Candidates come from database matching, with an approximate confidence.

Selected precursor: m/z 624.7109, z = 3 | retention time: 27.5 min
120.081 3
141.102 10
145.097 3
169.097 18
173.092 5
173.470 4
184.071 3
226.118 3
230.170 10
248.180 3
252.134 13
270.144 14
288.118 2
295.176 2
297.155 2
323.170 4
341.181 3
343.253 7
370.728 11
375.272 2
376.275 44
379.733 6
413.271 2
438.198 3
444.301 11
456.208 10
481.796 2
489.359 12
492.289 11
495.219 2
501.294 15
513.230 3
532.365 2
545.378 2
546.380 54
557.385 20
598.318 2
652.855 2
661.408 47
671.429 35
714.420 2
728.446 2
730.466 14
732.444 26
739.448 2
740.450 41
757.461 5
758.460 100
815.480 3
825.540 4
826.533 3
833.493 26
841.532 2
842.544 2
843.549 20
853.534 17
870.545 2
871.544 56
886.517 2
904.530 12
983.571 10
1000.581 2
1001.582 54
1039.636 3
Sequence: [+229.1629]-LTLNSIPATADGLK[+229.1629] (prob. 99%)
Modifications: a TMT 6/10/11-plex tag on the N-terminus and a TMT 6/10/11-plex tag on K14
Molecular formula: C78[13C]8H148N18[15N]2O25
Explained intensity: 90%
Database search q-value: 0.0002
Measured neutral mass: 1871.111 Da
Stretches of unproven order: none
Fragment matches: 376.275 is y1 +K[+229.1629]; 489.359 is y2 +L; 546.380 is y3 +G; 661.408 is y4 +D; 732.444 is y5 +A; 833.493 is y6 +T; 904.530 is y7 +A; 1001.582 is y8 +P; 501.294 is y8^2; 343.253 is b1 +[+229.1629]-L; 444.301 is b2 +T; 557.385 is b3 +L; 671.429 is b4 +N; 758.460 is b5 +S; 871.544 is b6 +I; 1039.636 is b8 +PA; 815.480 is y6-H2O; 886.517 is y7-H2O; 983.571 is y8-H2O; 492.289 is y8-H2O^2; 740.450 is b5-H2O; 853.534 is b6-H2O; 730.466 is a5; 843.549 is a6; 141.102 is int PA-CO; 145.097 is int AT-CO; 169.097 is int PA; 173.092 is int AT; 252.134 is int PAT-H2O; 270.144 is int PAT; 288.118 is int TAD; 341.181 is int PATA; 456.208 is int PATAD; 513.230 is int PATADG; 230.170 is cleaved tag

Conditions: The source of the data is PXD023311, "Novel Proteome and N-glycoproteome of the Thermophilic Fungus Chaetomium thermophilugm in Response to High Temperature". The sample originates from Thermochaetoides thermophila. Recorded for this sample: strain: CGMCC 3.17990; material: mycelium; medium: CCM medium; time: 3 days growth; temperature: 30, 50 and 55 °C mixed in one TMT set; fraction: 15. The digestion used trypsin. Precursors were fragmented using HCD; instrument: Q Exactive Plus.